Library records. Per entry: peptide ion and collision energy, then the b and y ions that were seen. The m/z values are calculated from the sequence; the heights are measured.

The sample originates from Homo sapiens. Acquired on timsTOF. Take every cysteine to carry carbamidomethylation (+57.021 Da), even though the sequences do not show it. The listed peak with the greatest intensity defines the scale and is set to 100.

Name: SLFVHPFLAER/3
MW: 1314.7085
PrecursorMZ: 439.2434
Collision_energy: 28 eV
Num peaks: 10
304.16 45 y2
348.19 41 b3
435.24 67 y7(2+)
488.28 74 y4
558.30 41 y9(2+)
614.85 88 y10(2+)
635.35 47 y5
732.40 100 y6
869.46 26 y7
968.53 44 y8

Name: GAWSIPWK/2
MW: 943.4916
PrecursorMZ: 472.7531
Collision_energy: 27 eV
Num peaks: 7
315.15 23 b3
333.19 20 y2
402.18 9 b4
430.24 100 y3
543.33 28 y4
630.36 21 y5
816.44 21 y6

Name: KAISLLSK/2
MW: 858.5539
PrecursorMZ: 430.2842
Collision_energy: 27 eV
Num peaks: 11
234.14 25 y2
313.22 20 b3
347.23 40 y3
400.26 13 b4
460.31 11 y4
513.34 14 b5
547.34 24 y5
626.42 18 b6
660.43 53 y6
713.46 30 b7
731.47 100 y7

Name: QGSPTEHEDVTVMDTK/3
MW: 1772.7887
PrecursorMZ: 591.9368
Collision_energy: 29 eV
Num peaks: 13
297.15 41 y5(2+)
363.19 59 y3
494.23 32 y4
587.77 100 y10(2+)
593.30 26 y5
652.30 40 y11(2+)
694.34 61 y6
702.82 65 y12(2+)
751.35 54 y13(2+)
793.41 34 y7
823.37 51 y15(2+)
908.44 26 y8
1037.48 37 y9

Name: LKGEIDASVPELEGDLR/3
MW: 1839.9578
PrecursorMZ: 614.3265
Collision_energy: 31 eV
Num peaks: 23
288.20 29 y2
328.68 35 b6(2+)
407.72 23 b8(2+)
428.25 17 b4
460.25 16 y4
464.74 100 y8(2+)
541.33 20 b5
589.29 22 y5
626.84 20 b12(2+)
656.36 18 b6
702.38 55 y6
727.40 16 b7
771.89 21 y14(2+)
777.39 8 b15(2+)
800.40 19 y15(2+)
814.43 32 b8
831.42 24 y7
833.93 11 b16(2+)
864.44 34 y16(2+)
913.50 17 b9
928.47 80 y8
1114.57 10 y10
1139.59 10 b11

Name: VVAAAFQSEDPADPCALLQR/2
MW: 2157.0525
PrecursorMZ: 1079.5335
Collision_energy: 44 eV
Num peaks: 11
416.26 44 y3
559.32 60 b6
600.38 71 y5
857.47 61 y7
903.46 41 b9
972.49 59 y8
1018.48 100 b10
1140.58 68 y10
1186.57 69 b12
1301.60 48 b13
1384.65 29 y12

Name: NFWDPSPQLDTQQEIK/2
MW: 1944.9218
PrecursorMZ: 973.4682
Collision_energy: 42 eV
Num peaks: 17
262.12 73 b2
448.20 68 b3
517.30 64 y4
563.22 79 b4
660.28 20 b5
746.40 39 y6
747.31 40 b6
844.36 26 b7
861.43 37 y7
974.52 100 y8
1085.51 27 b9
1199.63 61 y10
1286.66 67 y11
1301.58 33 b11
1383.71 43 y12
1429.64 22 b12
1498.74 32 y13